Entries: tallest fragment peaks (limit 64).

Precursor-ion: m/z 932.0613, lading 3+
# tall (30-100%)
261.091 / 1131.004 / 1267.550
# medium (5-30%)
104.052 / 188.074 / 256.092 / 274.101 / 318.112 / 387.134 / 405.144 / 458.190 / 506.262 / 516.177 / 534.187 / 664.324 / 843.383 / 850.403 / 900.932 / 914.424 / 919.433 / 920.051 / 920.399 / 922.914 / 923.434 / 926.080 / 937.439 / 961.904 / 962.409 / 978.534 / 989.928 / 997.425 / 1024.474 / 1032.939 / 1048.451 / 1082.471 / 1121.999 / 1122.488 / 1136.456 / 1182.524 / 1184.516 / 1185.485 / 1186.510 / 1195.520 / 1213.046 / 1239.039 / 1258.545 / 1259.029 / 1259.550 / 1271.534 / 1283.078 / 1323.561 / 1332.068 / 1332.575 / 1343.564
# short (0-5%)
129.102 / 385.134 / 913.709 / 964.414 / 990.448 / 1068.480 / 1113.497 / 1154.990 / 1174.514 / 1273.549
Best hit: MEGSEPVAAHQGEEASC(cam)SSWGTGSTNK, probability 99%
Mods: carbamidomethylation on C17 | Elemental formula: C112H172N34O46S2 | Calculated monoisotopic mass: 2793.1606 Da | Explained intensity: 70% | Bond coverage: 16 of 26 | Precursor neutral mass: 2793.162 Da | Order not shown by the fragments: H10-E13, E14-A15, S16-C17, G21-T22, G23-K27
Peak labels: 1131.004 (y22^2+); 1267.550 (y25^2+); 261.091 (b2); 664.324 (y7); 1332.575 (y26^2+ isotope); 937.439 (y9); 1195.520 (y23^2+); 1032.939 (y20^2+); 1024.474 (y10); 318.112 (b3); 534.187 (b5); 516.177 (b5-H2O); 1122.488 (y22-NH3^2+); 104.052 (imm. M); 1271.534 (y12); 1332.068 (y26^2+); 850.403 (y8); 962.409 (y18^2+ isotope); 1323.561 (b13); 1259.029 (y25-NH3^2+); 997.425 (y19^2+); 919.433 (y9-H2O); 1239.039 (y24^2+); 387.134 (b4-H2O); 506.262 (y5); 1121.999 (y22-H2O^2+); 1082.471 (y21^2+); 1258.545 (y25-H2O^2+); 274.101 (internal-EGS); 405.144 (b4); 961.904 (y18^2+); 1186.510 (y23-H2O^2+); 256.092 (internal-EGS-H2O); 1136.456 (b22-NH3^2+); 129.102 (y1-H2O)

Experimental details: Sample details: run type: standard. Dissociation method: HCD. The sample consists of synthetic peptides.